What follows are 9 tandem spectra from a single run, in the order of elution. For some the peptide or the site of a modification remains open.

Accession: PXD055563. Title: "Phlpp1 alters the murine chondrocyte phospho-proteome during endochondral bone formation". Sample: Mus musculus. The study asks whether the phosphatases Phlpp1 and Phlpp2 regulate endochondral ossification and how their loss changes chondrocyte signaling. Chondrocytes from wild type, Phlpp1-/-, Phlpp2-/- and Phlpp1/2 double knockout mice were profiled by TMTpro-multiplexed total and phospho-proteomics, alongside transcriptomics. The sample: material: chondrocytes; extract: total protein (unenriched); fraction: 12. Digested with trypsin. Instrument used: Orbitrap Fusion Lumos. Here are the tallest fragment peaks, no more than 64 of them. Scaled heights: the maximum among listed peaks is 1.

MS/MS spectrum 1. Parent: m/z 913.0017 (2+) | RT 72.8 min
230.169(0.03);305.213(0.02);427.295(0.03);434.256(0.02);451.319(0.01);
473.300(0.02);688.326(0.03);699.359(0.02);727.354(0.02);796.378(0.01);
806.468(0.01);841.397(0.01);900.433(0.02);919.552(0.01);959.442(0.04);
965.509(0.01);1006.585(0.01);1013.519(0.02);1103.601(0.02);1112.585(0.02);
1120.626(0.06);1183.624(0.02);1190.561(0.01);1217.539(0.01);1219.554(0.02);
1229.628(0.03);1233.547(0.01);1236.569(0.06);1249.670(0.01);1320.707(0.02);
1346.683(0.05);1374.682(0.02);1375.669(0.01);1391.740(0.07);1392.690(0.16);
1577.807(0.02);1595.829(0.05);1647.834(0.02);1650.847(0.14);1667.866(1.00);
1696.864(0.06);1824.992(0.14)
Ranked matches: not identified

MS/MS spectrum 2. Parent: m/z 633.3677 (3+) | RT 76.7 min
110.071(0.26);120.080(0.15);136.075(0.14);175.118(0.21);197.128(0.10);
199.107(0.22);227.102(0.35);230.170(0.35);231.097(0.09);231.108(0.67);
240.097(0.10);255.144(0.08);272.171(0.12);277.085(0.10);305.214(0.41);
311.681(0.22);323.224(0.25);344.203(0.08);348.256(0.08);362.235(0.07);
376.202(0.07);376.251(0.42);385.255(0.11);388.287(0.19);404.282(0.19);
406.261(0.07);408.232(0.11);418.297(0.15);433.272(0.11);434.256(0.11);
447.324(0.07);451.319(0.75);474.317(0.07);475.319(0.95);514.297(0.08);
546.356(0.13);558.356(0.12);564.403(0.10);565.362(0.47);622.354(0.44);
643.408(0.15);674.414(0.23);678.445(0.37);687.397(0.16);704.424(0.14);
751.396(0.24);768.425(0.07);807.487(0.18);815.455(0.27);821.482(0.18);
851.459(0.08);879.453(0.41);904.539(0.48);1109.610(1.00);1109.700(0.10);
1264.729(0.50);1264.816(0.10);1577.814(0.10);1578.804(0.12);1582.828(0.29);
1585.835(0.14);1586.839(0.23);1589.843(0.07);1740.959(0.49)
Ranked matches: {"[TMTpro]-AVM[Oxidation]EQIPEINK[TMTpro] with an M+2 precursor": "99%"}
Calculated mass: 1895.0683 Da
Organism: Mus musculus
Stretches of unproven order: none
Identified fragments: b2 at 475.319; y1 at 451.319; y5 at 904.539; y2 at 565.362; b3 at 622.354; b1 at 376.251; intact tag at 305.214; b5 at 879.453; y3 at 678.445; b5-CH4SO at 815.455; b4 at 751.396; y4 at 807.487; b4-CH4SO at 687.397; b3-CH4SO at 558.356; a1 at 348.256; a5 at 851.459; a2 at 447.324

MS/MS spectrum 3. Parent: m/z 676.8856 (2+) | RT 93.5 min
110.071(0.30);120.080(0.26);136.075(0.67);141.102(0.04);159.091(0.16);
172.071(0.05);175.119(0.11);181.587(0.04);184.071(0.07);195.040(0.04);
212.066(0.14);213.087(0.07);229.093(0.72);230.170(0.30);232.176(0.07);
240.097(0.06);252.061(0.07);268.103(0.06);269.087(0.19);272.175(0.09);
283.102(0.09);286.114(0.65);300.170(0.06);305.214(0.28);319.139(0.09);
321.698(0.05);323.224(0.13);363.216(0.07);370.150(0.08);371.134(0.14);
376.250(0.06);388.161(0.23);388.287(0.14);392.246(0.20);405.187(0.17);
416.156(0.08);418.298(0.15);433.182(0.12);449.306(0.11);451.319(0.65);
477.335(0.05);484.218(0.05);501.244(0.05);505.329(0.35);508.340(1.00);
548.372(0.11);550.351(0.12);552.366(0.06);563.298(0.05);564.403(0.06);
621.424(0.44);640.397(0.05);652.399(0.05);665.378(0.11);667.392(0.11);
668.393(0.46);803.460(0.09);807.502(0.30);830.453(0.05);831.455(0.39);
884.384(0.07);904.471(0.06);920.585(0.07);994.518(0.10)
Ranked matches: {"NNGFIWIGK[TMTpro]": "99%"}
Calculated mass: 1351.7573 Da
Organism: Mus musculus
Stretches of unproven order: none
Identified fragments: y2 at 508.340; b2 at 229.093; b3 at 286.114; y1 at 451.319; y3 at 621.424; y4 at 807.502; intact tag at 305.214; Imm-F at 120.080; b3-NH3 at 269.087; a4 at 405.187; Imm-W at 159.091; b2-NH3 at 212.066; b4 at 433.182; internal NGF at 319.139; internal IW-CO at 272.175; b4-NH3 at 416.156; y5 at 920.585; internal IW at 300.170; b3-H2O at 268.103; internal NG at 172.071

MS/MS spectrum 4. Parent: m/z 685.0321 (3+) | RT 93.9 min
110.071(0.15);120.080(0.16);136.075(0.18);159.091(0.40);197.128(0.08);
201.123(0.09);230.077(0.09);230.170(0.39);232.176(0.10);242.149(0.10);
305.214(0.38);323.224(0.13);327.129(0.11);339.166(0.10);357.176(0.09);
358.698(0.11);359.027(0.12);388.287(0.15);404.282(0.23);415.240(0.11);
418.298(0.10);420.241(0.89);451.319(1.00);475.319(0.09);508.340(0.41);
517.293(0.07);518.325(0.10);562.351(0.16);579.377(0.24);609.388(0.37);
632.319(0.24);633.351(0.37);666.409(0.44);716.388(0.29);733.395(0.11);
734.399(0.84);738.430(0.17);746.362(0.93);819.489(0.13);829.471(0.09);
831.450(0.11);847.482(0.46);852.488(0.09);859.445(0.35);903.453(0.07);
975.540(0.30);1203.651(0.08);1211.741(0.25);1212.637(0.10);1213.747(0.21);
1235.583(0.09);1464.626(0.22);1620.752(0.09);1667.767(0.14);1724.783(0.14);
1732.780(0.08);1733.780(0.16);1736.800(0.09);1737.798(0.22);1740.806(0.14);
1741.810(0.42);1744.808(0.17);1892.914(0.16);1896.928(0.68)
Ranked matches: {"[TMTpro]-DPN[Deamidated]NLLNDWSQK[TMTpro]": "95%"}
Calculated mass: 2052.0773 Da
Organism: Mus musculus
Stretches of unproven order: L6-D8
Identified fragments: y1 at 451.319; b4 at 746.362; b1 at 420.241; y3 at 666.409; Imm-W at 159.091; intact tag at 305.214; b5 at 859.445; y2 at 579.377; b3 at 632.319; y2-NH3 at 562.351; a5 at 831.450; internal PN[Deamidated]N at 327.129; y4 at 852.488; b2 at 517.293

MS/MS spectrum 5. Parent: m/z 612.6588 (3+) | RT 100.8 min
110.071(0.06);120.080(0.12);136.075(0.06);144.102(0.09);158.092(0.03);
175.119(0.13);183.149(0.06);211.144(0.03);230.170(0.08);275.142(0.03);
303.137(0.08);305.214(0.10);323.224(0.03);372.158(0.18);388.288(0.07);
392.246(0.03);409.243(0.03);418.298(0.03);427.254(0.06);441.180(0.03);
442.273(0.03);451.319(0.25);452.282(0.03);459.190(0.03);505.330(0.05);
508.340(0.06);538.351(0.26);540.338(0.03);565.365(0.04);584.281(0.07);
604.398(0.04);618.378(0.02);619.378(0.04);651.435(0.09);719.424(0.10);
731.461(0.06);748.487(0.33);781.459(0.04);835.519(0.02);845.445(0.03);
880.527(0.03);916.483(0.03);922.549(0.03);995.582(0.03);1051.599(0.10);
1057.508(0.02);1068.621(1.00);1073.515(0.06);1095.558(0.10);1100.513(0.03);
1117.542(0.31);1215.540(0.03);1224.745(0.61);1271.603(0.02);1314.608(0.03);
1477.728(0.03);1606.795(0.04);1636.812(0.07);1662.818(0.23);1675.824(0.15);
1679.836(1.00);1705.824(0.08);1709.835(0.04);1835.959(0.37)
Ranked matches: none found

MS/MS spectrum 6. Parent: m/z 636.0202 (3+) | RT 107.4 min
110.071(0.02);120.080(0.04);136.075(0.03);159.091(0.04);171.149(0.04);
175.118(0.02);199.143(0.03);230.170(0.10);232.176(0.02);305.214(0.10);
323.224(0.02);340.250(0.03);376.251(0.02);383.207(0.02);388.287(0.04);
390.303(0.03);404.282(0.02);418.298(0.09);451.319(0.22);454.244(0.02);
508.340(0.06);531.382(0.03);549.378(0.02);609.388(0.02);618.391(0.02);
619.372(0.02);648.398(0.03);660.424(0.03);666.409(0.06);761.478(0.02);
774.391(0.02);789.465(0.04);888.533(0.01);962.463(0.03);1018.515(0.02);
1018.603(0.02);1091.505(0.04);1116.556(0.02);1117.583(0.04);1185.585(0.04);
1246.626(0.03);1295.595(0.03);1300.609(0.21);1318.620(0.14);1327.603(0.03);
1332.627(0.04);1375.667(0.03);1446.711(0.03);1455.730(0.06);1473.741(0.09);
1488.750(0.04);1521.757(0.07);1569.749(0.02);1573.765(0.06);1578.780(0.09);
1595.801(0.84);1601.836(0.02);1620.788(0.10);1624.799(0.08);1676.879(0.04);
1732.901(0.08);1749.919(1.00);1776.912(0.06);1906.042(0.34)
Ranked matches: {"[TMTpro]-LIEEVMIGEDK[TMTpro] with a sodium ion in place of a proton (+21.982 Da); the site is not settled": "40%"}
Identified fragments: p at 1906.042; y1 at 451.319; intact tag at 305.214; b1 at 418.298; b10 at 1455.730; y10 at 1488.750; b4 at 789.465; y7 at 1117.583; a1 at 390.303; b3 at 660.424; y8 at 1246.626; y9 at 1375.667; b2 at 531.382; y4 at 774.391; y6 at 1018.515; b5 at 888.533

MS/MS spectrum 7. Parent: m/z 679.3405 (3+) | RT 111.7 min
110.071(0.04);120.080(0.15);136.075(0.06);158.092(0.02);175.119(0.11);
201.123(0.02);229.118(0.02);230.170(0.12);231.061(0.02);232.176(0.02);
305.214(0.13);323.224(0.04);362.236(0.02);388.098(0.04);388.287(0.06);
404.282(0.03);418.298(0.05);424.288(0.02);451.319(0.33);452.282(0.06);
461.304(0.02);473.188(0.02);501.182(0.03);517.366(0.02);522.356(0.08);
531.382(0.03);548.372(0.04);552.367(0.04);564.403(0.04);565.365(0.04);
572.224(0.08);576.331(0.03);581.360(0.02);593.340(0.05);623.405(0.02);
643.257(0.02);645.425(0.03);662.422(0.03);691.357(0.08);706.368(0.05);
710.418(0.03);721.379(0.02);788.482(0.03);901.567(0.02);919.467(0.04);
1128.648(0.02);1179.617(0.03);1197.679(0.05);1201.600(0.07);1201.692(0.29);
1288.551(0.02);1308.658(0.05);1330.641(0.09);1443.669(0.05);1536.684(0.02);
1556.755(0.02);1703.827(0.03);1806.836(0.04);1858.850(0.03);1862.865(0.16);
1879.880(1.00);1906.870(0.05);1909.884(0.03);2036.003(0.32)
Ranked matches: {"[TMTpro]-GAGTDEAC[Carbamidomethyl]LIEIFASR, carrying a sodium ion in place of a proton (+21.982 Da) at an undetermined site": "40%"}
Identified fragments: p at 2036.003; Imm-F at 120.080; intact tag at 305.214; y1 at 175.119; y11 at 1330.641; b11 at 1443.669; b5 at 706.368; y5 at 593.340; y10 at 1179.617; b13 at 1703.827; b1 at 362.236; b12 at 1556.755; y1-NH3 at 158.092

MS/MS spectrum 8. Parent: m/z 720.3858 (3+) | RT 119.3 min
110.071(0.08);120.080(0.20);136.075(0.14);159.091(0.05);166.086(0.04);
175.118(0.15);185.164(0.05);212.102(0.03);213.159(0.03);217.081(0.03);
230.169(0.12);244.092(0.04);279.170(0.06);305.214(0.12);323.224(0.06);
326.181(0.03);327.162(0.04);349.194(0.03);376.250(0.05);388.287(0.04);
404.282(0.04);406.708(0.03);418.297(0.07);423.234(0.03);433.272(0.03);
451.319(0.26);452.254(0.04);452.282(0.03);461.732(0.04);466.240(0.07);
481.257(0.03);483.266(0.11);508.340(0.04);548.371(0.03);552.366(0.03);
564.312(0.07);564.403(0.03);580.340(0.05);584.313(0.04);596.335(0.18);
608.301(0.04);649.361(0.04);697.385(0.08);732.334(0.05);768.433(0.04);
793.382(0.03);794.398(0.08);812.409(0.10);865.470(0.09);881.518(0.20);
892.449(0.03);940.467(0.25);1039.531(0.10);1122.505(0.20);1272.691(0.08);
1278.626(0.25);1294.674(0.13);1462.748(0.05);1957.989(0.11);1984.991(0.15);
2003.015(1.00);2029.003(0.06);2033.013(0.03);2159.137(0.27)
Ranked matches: {"[TMTpro]-FQIGDYLDIAITPPNR, carrying a sodium ion in place of a proton (+21.982 Da) at an undetermined site": "90%"}
Identified fragments: p at 2159.137; b8 at 1278.626; Imm-F at 120.080; y8 at 881.518; y1 at 175.118; Imm-Y at 136.075; y11 at 1294.674; intact tag at 305.214; y4 at 483.266; b5 at 865.470; y4-NH3 at 466.240; b10 at 1462.748; b2 at 580.340; y5 at 584.313; y7 at 768.433; b1 at 452.282

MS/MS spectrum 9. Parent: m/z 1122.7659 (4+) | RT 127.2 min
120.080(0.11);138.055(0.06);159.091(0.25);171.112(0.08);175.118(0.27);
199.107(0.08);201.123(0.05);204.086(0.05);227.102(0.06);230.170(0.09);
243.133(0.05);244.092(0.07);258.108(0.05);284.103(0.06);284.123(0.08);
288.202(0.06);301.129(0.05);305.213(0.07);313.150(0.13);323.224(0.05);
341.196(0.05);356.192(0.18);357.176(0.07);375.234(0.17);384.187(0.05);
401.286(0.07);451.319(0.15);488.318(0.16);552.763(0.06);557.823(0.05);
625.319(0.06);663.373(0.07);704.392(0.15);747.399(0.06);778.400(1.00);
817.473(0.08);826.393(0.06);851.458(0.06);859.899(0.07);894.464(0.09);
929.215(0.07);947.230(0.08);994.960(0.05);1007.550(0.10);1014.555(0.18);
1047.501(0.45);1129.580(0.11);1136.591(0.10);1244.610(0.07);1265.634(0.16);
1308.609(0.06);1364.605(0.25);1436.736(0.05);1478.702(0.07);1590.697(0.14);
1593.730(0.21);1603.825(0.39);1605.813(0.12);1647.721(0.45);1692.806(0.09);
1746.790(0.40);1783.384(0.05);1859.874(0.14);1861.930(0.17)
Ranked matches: {"[TMTpro]-SRDN[Deamidated]GPDGMEPEGVIESNWNEIVDSFDDM[Oxidation]NLSESLLR": "85%"}
Calculated mass: 4487.0342 Da
Organism: Mus musculus
Stretches of unproven order: S1-D3, G5-D7, M9-E10, P11-E12, S17-F26, D27-N30, S32-E33
Identified fragments: b4 at 778.400; b7 at 1047.501; b13 at 1647.721; b14 at 1746.790; y1 at 175.118; b10 at 1364.605; Imm-W at 159.091; y14-CH4SO at 1593.730; y9-CH4SO at 1014.555; y4 at 488.318; y6 at 704.392; b15 at 1859.874; b12 at 1590.697; Imm-F at 120.080; y10-CH4SO at 1129.580; y15-CH4SO at 1692.806; internal PEG at 284.123; y7 at 817.473; internal EP-CO at 199.107; y11-CH4SO at 1244.610; y13-CH4SO at 1478.702; internal NE at 244.092; intact tag at 305.213; b3 at 663.373; y3 at 401.286; internal NEI at 357.176; y11 at 1308.609; b8²⁺ at 552.763; y2 at 288.202; internal EP at 227.102; internal PEGVIE at 625.319; internal LS at 201.123; internal NW at 301.129; internal IE at 243.133; b16²⁺ at 994.960